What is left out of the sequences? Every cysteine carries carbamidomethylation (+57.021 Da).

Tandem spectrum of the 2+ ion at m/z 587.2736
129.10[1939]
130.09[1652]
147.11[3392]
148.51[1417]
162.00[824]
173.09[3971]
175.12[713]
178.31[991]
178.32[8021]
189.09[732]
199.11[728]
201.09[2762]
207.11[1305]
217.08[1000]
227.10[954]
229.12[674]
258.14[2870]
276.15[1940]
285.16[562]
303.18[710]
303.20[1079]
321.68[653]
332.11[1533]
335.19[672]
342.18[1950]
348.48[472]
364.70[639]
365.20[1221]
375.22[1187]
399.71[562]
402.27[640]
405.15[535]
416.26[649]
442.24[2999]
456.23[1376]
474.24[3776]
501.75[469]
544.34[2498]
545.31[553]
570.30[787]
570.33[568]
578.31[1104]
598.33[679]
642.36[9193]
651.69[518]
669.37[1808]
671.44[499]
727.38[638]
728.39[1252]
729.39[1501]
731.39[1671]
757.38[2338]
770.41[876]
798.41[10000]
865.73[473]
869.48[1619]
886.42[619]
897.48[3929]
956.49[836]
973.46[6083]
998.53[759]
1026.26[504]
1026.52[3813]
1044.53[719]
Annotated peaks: 642.36 (y5), 973.46 (y8), 173.09 (a2), 201.09 (b2), 757.38 (y6), 332.11 (internal-SED), 175.12 (y1), 303.18 (y2), 321.68 (y5^2+), 416.26 (y3), 886.42 (y7), 545.31 (y4)
Ranked matches:
1) AESEDPELQR: near certain, 99%
Formula: C47H76N14O21 | Precursor error: +1.4 ppm | Matched intensity: 26% | Cleavages seen: 8 of 9 | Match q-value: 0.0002 | Neutral mass: 1172.533 Da

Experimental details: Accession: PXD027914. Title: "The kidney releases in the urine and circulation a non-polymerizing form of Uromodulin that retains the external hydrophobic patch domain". For digestion, trypsin was used. Fragmentation used: HCD.